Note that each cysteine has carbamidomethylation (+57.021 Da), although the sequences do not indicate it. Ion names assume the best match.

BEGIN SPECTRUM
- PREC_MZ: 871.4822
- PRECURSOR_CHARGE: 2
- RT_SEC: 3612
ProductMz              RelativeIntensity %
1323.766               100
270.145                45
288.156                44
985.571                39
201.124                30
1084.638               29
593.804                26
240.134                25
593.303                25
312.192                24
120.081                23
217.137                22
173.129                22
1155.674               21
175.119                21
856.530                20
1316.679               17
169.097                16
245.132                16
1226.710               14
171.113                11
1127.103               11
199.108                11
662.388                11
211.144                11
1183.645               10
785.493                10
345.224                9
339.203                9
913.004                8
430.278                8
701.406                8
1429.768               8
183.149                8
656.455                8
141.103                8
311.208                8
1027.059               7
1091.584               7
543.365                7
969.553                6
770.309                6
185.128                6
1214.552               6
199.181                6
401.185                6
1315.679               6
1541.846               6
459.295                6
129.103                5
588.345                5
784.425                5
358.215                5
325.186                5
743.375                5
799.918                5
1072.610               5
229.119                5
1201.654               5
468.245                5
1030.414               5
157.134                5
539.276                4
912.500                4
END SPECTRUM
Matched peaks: 175.119: y1 +R, 430.278: y4 +ALA, 543.365: y5 +L, 785.493: y7 +EL, 856.530: y8 +A, 985.571: y9 +E, 1084.638: y10 +V, 1155.674: y11 +A, 1226.710: y12 +A, 1323.766: y13 +P, 662.388: y13^2+, 1541.846: y15 +SM, 201.124: b2 +SL, 288.156: b3 +S, 270.145: b3-H2O, 401.185: b4-H2O, 173.129: a2, 141.103: internal PA-CO, 157.134: internal LA-CO, 169.097: internal PA, 171.113: internal AV, 185.128: internal LA, 229.119: internal VE, 240.134: internal PAA, 339.203: internal PAAV, 468.245: internal PAAVE
Possible peptides:
#1 SLSMPAAVEAELLALAR, probability 99%
PTMs: none
Formula: C76H132N20O24S
Mass error: +3.1 ppm
Bonds covered: 12 of 16
From protein: Geranylgeranyl pyrophosphate synthetase (GGPP synthetase) (GGPPSASE) (Geranylgeranyl diphosphate synthase) (fppS, Q0RQT4)
Residues: 315-331
Species: Frankia alni
Measured neutral mass: 1740.950 Da
Order taken from the database: S1-L2, E11-L12, A14-A16

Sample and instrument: The sample comes from Frankia alni ACN14a. Conditions of this sample: strain: ACN14a. Enzymatic digestion was performed using trypsin. The peptides were measured on Q Exactive.